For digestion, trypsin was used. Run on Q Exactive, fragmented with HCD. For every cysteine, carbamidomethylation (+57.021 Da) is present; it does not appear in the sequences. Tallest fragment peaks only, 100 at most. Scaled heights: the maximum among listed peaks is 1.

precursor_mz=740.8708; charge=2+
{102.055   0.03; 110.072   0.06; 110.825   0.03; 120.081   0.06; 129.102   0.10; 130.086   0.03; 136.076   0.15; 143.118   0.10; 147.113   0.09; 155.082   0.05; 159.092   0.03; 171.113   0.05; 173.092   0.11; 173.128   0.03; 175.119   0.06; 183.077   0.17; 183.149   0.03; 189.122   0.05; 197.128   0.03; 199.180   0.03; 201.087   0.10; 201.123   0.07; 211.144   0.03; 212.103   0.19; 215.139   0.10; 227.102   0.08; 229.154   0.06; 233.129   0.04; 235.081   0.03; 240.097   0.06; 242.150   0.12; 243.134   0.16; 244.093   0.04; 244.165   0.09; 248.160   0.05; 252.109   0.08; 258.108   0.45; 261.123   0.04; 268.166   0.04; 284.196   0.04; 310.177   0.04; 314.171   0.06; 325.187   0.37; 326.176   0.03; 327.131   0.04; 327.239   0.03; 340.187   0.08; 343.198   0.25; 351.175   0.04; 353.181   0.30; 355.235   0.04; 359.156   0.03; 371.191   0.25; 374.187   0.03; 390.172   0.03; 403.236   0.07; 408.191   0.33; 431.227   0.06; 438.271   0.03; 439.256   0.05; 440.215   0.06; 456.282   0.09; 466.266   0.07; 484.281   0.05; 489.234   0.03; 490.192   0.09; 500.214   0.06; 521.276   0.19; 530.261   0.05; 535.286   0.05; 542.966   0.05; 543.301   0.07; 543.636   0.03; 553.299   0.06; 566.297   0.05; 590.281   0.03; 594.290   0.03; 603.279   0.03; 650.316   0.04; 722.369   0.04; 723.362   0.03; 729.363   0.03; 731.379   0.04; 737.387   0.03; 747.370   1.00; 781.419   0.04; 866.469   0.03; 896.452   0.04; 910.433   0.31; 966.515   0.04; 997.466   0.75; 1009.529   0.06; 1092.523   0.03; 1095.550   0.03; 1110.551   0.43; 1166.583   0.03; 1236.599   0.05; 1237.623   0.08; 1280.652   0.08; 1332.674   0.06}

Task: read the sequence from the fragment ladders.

Given a precursor m/z of 740.8708 and a charge of 2+, the neutral mass equals 1479.727 Da.

y ladder (C-terminus first), start = water + proton (19.018):
y1 147.113: +128.095 = K
y2 248.160: +101.047 = T
y3 408.191: +160.031 = C(+57.02)
y4 521.276: +113.085 = L/I
y5 650.316: +129.040 = E
y6 747.370: +97.054 = P
y7 910.433: +163.063 = Y
y8 997.466: +87.033 = S
y9 1110.551: +113.085 = L/I
y11 1280.652: +170.101 = a gap (could be A + V, or G + L/I, in either order)
The whole peptide (MH+) lies 200.08 above the last y ion, matching a gap (could be A + E, in either order)

b ladder as read from the N-terminus, with a proton (1.007) as the base:
b2 201.087: +200.080 = a gap (could be A + E, in either order)
b3 258.108: +57.021 = G
b4 371.191: +113.083 = L/I
b5 484.281: +113.090 = L/I

The steps fix [200.080]GLLSYPELCTK, where a mass stands for residues that they leave open. Read L as L or I.

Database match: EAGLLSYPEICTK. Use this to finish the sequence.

EA accounts for the 200.080 gap (calc. 200.080).
The whole peptide comes to 1479.728 Da, against 1479.727 measured.

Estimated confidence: confident, 99%
Labelled peaks: {"a(1)": 102.055, "y(1)-H2O": 129.102, "y(1)-NH3": 130.086, "imm Y": 136.076, "internal-GL-CO": 143.118, "y(1)": 147.113, "internal-GL": 171.113, "a(2)": 173.092, "internal-LS-CO": 173.128, "b(2)-H2O": 183.077, "b(2)": 201.087, "internal-LS": 201.123, "internal-EI-CO": 215.139, "internal-PE": 227.102, "internal-YP-CO": 233.129, "b(3)-H2O": 240.097, "internal-AGL": 242.150, "internal-EI": 243.134, "y(2)": 248.160, "b(3)": 258.108, "internal-YP": 261.123, "internal-GLL": 284.196, "internal-PEI": 340.187, "a(4)": 343.198, "b(4)-H2O": 353.181, "internal-AGLL": 355.235, "b(4)": 371.191, "y(6)(2+)": 374.187, "y(3)": 408.191, "a(5)": 456.282, "b(5)-H2O": 466.266, "b(5)": 484.281, "internal-PEIC": 500.214, "y(4)": 521.276, "b(6)-H2O": 553.299, "y(5)": 650.316, "y(6)-H2O": 729.363, "y(6)": 747.370, "y(7)": 910.433, "y(8)": 997.466, "y(9)": 1110.551, "y(11)": 1280.652}